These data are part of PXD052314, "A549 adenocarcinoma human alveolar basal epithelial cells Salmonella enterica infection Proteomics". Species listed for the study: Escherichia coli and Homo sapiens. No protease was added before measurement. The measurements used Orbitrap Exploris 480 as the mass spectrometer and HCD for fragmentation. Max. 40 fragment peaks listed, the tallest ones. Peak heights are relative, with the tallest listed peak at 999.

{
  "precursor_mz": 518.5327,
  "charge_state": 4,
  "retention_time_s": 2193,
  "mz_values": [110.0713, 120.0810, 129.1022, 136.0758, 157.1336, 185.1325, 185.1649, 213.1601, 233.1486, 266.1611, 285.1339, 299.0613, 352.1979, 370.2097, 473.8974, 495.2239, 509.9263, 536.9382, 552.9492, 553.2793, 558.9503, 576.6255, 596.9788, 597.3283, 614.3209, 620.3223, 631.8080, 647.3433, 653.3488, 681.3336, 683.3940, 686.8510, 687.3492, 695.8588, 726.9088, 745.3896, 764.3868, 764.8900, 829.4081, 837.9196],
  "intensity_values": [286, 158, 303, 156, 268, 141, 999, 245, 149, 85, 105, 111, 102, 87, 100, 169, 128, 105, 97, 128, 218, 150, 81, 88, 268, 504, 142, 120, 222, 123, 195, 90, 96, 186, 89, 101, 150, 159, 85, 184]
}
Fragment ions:
233.15,y2 +TL
370.21,y3 +H
631.81,y11++
695.86,y12++ +K
764.39,y13++ +H
509.93,y13+++
837.92,y14++ +F
558.95,y14+++
620.32,y16+++ +AI
653.35,y17+++ +V
213.16,b2 +LV
647.34,b17+++
352.20,y3-H2O
686.85,y12-H2O++
687.35,y12-NH3++
829.41,y14-NH3++
185.16,a2
266.16,HK internal
285.13,FH internal
110.07,imm(H)
120.08,imm(F)
136.08,imm(Y)
764.89,y13++ M+1
Top hit: LVAIFHKYSGREGDKHTL
Posterior probability: 99%
PTMs: none
Formula: C94H147N27O26
Error: +0.3 ppm
Matched intensity: 65%
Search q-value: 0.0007
Observed mass: 2070.102 Da
Residues whose order the peaks leave open: A3-I4, Y8-K15